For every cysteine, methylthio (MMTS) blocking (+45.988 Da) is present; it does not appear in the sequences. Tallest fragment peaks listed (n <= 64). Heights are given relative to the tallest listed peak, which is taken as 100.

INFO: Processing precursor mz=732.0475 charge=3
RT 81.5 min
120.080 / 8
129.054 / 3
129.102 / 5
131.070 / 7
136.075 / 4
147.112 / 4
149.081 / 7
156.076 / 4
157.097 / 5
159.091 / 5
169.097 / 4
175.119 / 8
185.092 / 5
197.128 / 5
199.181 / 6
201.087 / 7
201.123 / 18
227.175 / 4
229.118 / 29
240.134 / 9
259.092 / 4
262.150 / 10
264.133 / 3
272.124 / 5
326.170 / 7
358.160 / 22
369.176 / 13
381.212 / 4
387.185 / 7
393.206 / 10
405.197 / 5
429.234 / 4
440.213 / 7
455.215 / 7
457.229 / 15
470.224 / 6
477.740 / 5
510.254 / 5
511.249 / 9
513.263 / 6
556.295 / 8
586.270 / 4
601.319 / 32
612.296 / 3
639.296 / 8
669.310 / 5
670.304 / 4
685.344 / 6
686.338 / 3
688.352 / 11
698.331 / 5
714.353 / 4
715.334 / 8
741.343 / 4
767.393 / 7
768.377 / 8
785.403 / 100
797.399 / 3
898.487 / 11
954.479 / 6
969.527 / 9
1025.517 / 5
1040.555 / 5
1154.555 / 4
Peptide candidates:
* VEEVVETPAAEAAIPSPVEEK 90%
PTMs: none
Theoretical neutral mass: 2193.1053 Da
Precursor error: +7.0 ppm
Explained intensity: 77%
Backbone bonds with an ion: 15 of 20
From protein: Elongation factor Ts, mitochondrial (EFTS, A0A176WAV9)
Residues whose order the peaks leave open: V1-E2, T7-A9, P17-V18
Peak identities: y1-H2O at 129.102 | y1 at 147.112 | internal PS-CO at 157.097 | internal PA at 169.097 | internal PS at 185.092 | internal PV at 197.128 | internal AE at 201.087 | a2 at 201.123 | b2 at 229.118 | internal PAA at 240.134 | internal EE at 259.092 | internal AAE at 272.124 | internal PVE at 326.170 | b3 at 358.160 | internal PAAE at 369.176 | internal PSPV at 381.212 | y3-H2O at 387.185 | y7²⁺ at 393.206 | y3 at 405.197 | a4 at 429.234 | internal PAAEA at 440.213 | internal PVEE at 455.215 | b4 at 457.229 | internal PSPVE at 510.254 | internal PAAEAA at 511.249 | b5 at 556.295 | y5 at 601.319 | internal PSPVEE at 639.296 | b6 at 685.344 | y6 at 688.352 | y7-H2O at 767.393 | b7-H2O at 768.377 | y7 at 785.403 | y8 at 898.487 | b9 at 954.479 | y9 at 969.527 | b10 at 1025.517 | y10 at 1040.555 | b11 at 1154.555

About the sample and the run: The sample originates from Marchantia polymorpha. Cleavage enzyme: trypsin. Measured on Orbitrap Exploris 480 (HCD).